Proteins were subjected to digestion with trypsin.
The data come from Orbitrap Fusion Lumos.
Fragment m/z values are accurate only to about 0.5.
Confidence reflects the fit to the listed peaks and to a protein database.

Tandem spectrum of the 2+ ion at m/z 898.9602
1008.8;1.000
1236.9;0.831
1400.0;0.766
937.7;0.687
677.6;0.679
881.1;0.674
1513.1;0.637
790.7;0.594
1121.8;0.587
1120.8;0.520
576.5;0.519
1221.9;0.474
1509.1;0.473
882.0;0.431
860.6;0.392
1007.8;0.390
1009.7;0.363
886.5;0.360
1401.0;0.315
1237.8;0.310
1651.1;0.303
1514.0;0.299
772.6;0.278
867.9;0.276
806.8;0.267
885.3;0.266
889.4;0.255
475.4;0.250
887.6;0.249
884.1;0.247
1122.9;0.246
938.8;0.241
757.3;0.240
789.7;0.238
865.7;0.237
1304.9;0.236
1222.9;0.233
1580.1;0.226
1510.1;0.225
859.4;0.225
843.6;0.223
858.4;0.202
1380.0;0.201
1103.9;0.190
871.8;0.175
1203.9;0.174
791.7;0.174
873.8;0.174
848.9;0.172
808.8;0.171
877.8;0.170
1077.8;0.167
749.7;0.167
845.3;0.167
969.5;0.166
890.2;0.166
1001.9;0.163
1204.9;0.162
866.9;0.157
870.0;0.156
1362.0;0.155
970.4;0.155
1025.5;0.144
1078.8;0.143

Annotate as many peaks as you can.
y5 475.4
y6 576.5
y7 677.6
y14²⁺ 757.3
b7-NH3 772.6
b7 789.7
y8 790.7
y8+i 791.7
y15²⁺ 806.8
b8-NH3 843.6
b8 860.6
y9 937.7
y9+i 938.8
b9 1007.8
y10 1008.8
y10+i 1009.7
b10-NH3 or y11-H2O 1103.9
b10 1120.8
y11 1121.8
y11+i 1122.9
b11-H2O 1203.9
b11 1221.9
b11+i 1222.9
y12 1236.9
y12+i 1237.8
b12-H2O 1304.9
b13-H2O 1362.0
b13 1380.0
y13 1400.0
y13+i 1401.0
b14 1509.1
b14+i 1510.1
y14 1513.1
y14+i 1514.0
b15 1580.1
b16 1651.1

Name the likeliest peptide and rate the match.
NAVLYDLAM(+15.99)LTTGEAAK, 99%

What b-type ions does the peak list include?
b7, b8, b9, b10, b11, b13, b14, b15 and b16.

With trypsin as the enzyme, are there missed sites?
No missed cleavages.

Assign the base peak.
It is y10 at m/z 1008.8: the last 10 residues (AMLTTGEAAK), charge 1+.